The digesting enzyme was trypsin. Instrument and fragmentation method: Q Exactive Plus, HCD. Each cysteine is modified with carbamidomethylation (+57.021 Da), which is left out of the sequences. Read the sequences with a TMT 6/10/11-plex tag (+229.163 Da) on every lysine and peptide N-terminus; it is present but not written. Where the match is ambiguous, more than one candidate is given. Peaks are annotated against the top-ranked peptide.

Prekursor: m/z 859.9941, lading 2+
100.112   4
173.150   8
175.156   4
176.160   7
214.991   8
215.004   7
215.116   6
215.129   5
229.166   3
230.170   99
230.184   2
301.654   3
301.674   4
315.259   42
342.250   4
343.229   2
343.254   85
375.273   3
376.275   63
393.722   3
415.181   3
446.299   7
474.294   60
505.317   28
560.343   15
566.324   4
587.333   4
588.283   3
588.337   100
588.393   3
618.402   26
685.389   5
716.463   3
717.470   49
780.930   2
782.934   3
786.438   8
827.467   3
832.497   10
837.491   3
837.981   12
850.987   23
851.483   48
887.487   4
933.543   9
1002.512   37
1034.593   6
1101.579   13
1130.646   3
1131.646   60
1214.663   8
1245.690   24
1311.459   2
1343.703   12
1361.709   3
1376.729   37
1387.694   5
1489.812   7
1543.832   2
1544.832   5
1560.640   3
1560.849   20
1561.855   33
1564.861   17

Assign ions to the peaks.
588.34 [b3], 230.17 [tag ion], 343.25 [b1], 376.28 [y1], 474.29 [b2], 1131.65 [y8], 717.47 [y4], 851.48 [precursor-NH3^2], 315.26 [a1], 1002.51 [b7], 1376.73 [y10], 505.32 [y2], 618.40 [y3], 1245.69 [y9], 850.99 [precursor-H2O^2], 560.34 [a3], 1101.58 [b8], 1343.70 [b10], 832.50 [y5], 933.54 [y6], 1214.66 [b9], 786.44 [b5], 446.30 [a2], 1034.59 [y7], 685.39 [b4], 887.49 [b6], 566.32 [y8^2], 415.18 [int PTTD]

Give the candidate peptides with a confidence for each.
IMNPTTDVLEK
Estimated confidence: very strong, 99%
Runners-up: none close

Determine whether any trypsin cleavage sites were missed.
Zero missed sites.